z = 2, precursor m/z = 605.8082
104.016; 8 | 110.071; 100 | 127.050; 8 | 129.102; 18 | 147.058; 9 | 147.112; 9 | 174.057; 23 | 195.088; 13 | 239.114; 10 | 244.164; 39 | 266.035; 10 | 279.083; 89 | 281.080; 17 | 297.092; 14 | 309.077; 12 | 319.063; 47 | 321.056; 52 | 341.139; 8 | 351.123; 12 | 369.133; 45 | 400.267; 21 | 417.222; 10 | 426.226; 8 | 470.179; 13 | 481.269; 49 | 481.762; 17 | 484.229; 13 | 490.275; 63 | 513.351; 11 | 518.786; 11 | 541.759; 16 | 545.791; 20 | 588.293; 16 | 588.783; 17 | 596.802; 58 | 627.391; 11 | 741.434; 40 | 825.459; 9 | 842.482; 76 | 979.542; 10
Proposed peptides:
1) C[Propionamide]GHTNNLRPK | high, 99%
PTMs: propionamide on C1
Calculated monoisotopic mass: 1209.6037 Da
Mass error: -1.5 ppm
Explained intensity: 64%
Bond coverage: 9 of 9
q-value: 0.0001
Precursor neutral mass: 1209.602 Da
Peak labels:
110.071: imm. H
129.102: y1-H2O+
147.058: a1+
147.112: y1+
195.088: GH internal
239.114: HT internal
244.164: y2+
341.139: a3+
351.123: b3-H2O+
369.133: b3+
400.267: y3+
470.179: b4+
481.269: y8-H2O++
481.762: y8-NH3++
484.229: b8++
490.275: y8++
513.351: y4+
518.786: y9++
596.802: precursor-H2O++
627.391: y5+
741.434: y6+
825.459: y7-NH3+
842.482: y7+
979.542: y8+

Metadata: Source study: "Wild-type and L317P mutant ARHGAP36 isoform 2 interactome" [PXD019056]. Origin (species): Mus musculus. The sample: strain: NIH-3T3; material: fibroblast cells; treatment: retroviral transduction of ARHGAP36-LAP; time: 24 hours after transduction; medium: DMEM with 10% calf serum; extract: LAP tandem affinity purification (anti-GFP and S-protein beads), on-bead digest. Protease used: trypsin.